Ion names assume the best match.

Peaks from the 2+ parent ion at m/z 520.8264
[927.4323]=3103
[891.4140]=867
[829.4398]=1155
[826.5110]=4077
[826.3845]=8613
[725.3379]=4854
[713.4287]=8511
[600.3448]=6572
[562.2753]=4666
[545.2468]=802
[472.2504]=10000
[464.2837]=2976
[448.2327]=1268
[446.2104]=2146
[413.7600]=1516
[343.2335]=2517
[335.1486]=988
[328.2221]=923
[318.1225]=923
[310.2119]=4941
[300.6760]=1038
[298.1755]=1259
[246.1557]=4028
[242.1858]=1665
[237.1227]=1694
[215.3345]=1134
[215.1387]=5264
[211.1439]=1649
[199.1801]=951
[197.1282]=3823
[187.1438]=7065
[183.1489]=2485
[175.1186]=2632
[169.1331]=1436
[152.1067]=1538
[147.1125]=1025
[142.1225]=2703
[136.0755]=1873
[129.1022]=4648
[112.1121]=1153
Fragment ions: y1+ 175.1186, y2+ 246.1557, y4+ 472.2504, y5+ 600.3448, y5++ 300.6760, y6+ 713.4287, y7+ 826.5110, y7++ 413.7600, y8++ 464.2837, b2+ 215.1387, b3+ 328.2221, b2-H2O+ 197.1282, b3-H2O+ 310.2119, a2+ 187.1438, int(LK) 242.1858
Peptide: LTILKPEAR
Reliability: about even
Could also be: LTLLKPEAR [about even]
These differ only by I and L, which have the same mass.
Precursor neutral mass: 1039.638 Da

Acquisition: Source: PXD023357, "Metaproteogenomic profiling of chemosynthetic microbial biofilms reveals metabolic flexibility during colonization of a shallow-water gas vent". The digestion used trypsin.